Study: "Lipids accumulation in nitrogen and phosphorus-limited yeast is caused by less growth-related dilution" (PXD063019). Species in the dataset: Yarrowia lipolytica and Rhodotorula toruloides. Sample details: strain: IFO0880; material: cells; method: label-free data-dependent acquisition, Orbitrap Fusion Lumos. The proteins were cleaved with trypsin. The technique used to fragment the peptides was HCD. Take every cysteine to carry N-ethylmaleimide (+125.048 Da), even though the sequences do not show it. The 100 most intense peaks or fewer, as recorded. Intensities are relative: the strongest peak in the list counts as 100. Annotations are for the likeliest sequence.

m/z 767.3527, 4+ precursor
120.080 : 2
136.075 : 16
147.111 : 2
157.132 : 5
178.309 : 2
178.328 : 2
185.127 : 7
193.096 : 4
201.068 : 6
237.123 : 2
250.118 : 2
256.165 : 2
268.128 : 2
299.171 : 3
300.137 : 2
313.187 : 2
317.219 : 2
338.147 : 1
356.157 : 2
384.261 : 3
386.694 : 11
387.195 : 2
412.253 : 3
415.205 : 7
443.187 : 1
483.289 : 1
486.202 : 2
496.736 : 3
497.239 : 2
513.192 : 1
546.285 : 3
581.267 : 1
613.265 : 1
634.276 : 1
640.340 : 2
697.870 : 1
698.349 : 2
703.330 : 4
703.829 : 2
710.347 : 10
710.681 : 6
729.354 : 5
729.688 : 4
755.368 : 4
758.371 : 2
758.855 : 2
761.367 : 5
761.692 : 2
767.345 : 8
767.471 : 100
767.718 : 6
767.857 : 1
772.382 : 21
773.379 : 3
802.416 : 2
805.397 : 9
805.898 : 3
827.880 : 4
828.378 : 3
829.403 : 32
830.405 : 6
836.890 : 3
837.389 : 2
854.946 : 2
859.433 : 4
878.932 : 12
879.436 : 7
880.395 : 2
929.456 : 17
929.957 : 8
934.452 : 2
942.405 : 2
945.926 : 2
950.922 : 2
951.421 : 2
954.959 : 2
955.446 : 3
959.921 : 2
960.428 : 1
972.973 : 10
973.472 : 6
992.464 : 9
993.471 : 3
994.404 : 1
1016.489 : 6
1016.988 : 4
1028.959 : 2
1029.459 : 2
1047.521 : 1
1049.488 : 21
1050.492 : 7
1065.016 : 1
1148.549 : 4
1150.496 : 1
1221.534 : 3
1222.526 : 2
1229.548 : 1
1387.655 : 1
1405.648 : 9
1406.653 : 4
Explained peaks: 147.111 (y1+) | 317.219 (y3+) | 546.285 (y5+) | 772.382 (y7+) | 386.694 (y7++) | 829.403 (y8+) | 415.205 (y8++) | 992.464 (y9+) | 496.736 (y9++) | 1049.488 (y10+) | 1148.549 (y11+) | 185.127 (b2+) | 256.165 (b3+) | 313.187 (b4+) | 412.253 (b5+) | 483.289 (b6+) | 1405.648 (b14+) | 703.330 (b14++) | 959.921 (b18++) | 836.890 (b17-H2O++) | 950.922 (b18-H2O++) | 1028.959 (b20-H2O++) | 157.132 (a2+) | 384.261 (a5+) | 299.171 (int. AAGV) | 486.202 (int. TCVG) | 513.192 (int. PENDG) | 613.265 (int. PSTCV) | 136.075 (immonium Y) | 387.195 (y7++ isotope) | 497.239 (y9++ isotope) | 703.829 (b14++ isotope) | 773.379 (y7+ isotope) | 830.405 (y8+ isotope) | 837.389 (b17-H2O++ isotope) | 951.421 (b18-H2O++ isotope) | 960.428 (b18++ isotope) | 993.471 (y9+ isotope) | 1029.459 (b20-H2O++ isotope) | 1050.492 (y10+ isotope) | 1406.653 (b14+ isotope)
Call: LAAGVAADVGHCNTPSTCVGYGPENDGLK [high]
Intensity explained: 41%
Bonds covered: 14 of 28
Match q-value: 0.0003
Observed mass: 3065.382 Da